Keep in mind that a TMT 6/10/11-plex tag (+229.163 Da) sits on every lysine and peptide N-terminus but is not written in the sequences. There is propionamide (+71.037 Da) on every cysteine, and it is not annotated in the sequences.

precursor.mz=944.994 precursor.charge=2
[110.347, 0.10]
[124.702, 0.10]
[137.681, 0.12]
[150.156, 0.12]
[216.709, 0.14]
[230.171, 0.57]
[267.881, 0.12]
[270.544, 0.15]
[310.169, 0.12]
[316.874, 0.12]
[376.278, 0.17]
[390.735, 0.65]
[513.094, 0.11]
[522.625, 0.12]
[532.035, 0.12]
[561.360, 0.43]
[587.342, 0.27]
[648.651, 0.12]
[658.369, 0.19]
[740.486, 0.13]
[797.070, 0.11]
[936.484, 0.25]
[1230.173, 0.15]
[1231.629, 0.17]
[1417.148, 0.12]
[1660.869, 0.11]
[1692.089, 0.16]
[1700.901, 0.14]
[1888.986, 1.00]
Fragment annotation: y(1) +K = 376.278; y(3) +AN = 561.360; y(9) = 1231.629; b(4) = 587.342; b(5) +A = 658.369; prec-NH3²⁺ = 936.484; prec = 1888.986; intact tag = 230.171
Call: TGQAAGFSYTDANK 90%
Intensity explained: 49%
Bond coverage: 4 of 13
Species: Mus musculus
Precursor neutral mass: 1887.973 Da

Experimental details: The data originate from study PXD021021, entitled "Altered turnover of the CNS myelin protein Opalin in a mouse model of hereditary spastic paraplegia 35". The sample originates from Mus musculus. Peptides were generated by digestion with trypsin. Which instrument? LTQ Orbitrap Velos. These are deconvoluted peaks, so an ion of higher charge, the precursor included, can appear at its 1+ m/z.